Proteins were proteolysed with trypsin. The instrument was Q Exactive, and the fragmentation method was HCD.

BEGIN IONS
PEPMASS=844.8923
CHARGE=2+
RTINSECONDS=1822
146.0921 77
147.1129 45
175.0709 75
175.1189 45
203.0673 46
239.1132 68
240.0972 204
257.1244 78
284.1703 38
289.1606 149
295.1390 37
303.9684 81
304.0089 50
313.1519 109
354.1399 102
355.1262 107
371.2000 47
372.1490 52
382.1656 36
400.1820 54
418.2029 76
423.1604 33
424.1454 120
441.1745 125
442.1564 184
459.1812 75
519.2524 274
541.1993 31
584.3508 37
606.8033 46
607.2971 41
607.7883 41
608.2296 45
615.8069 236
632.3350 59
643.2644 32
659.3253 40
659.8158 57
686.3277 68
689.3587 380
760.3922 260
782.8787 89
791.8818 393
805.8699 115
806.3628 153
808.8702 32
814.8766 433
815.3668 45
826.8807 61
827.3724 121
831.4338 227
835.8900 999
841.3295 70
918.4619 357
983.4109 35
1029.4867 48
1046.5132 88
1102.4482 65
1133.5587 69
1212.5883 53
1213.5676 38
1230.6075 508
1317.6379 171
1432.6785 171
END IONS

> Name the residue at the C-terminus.
It is arginine (R).

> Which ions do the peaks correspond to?
175.1189: y1+ +R | 289.1606: y3+ +GG | 418.2029: y4+ +E | 519.2524: y5+ +T | 632.3350: y6+ +L | 689.3587: y7+ +G | 760.3922: y8+ +A | 831.4338: y9+ +A | 918.4619: y10+ +S | 1046.5132: y11+ +Q | 1133.5587: y12+ +S | 1230.6075: y13+ +P | 615.8069: y13++ | 1317.6379: y14+ +S | 659.3253: y14++ | 1432.6785: y15+ +D | 257.1244: b2+ +QQ | 372.1490: b3+ +D | 459.1812: b4+ +S | 643.2644: b6+ +PS | 1029.4867: y11-NH3+ | 1212.5883: y13-H2O+ | 1213.5676: y13-NH3+ | 606.8033: y13-H2O++ | 607.2971: y13-NH3++ | 239.1132: b2-H2O+ | 240.0972: b2-NH3+ | 354.1399: b3-H2O+ | 355.1262: b3-NH3+ | 441.1745: b4-H2O+ | 442.1564: b4-NH3+ | 841.3295: b8-NH3+ | 983.4109: b10-NH3+ | 835.8900: parent-H2O++ | 175.0709: int(DS-CO) | 203.0673: int(DS) | 295.1390: int(PSQ-H2O) | 313.1519: int(PSQ) | 400.1820: int(SPSQ)

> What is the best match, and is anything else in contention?
QQDSPSQSAAGLTEGGR, high

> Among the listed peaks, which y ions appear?
y1, y3, y4, y5, y6, y7, y8, y9, y10, y11, y12, y13, y14 and y15.

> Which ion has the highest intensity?
m/z 835.8900 corresponds to parent-H2O++, i.e. the whole peptide after loss of water.

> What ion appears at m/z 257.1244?
m/z 257.1244, ion b2+, the first 2 residues (QQ), charge 1+.

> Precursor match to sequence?
The theoretical value, m/z 844.8954, yields a relative error of -3.6 ppm.